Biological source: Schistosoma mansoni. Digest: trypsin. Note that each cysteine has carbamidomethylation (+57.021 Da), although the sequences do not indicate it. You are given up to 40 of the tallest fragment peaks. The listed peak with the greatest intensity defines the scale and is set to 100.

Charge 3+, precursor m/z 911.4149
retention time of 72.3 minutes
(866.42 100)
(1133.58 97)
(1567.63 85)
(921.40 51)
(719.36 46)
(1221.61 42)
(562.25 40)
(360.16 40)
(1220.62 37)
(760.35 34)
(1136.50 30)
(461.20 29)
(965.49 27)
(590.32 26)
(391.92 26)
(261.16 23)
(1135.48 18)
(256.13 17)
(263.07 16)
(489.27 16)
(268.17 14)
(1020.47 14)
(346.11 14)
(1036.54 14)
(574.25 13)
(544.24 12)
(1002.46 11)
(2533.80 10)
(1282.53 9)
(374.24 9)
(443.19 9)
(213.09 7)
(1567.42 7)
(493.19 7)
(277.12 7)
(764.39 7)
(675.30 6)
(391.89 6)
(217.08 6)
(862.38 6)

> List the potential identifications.
* TPFDTPFDVDM[Oxidation]TESPAVFETDINK	99%

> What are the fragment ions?
217.08 (internal DT), 256.13 (internal SPA), 261.16 (y_2), 263.07 (internal DM[Oxidation]), 268.17 (internal PAV), 277.12 (internal FE), 360.16 (internal PFD), 374.24 (y_3), 443.19 (b_4-H2O), 461.20 (b_4), 489.27 (y_4), 493.19 (internal FETD), 544.24 (b_5-H2O), 562.25 (b_5), 574.25 (internal PFDVD), 590.32 (y_5), 719.36 (y_6), 866.42 (y_7), 921.40 (b_8), 965.49 (y_8), 1002.46 (b_9-H2O), 1020.47 (b_9), 1036.54 (y_9), 1133.58 (y_10), 1220.62 (y_11), 1282.53 (b_11)

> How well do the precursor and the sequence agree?
Referenced to the computed m/z of 911.4143, the error is +0.6 ppm.

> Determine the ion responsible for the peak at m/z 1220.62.
The annotation at m/z 1220.62 is y_11, which stands for the last 11 residues (SPAVFETDINK), charge 1+.

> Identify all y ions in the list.
y2, y3, y4, y5, y6, y7, y8, y9, y10 and y11.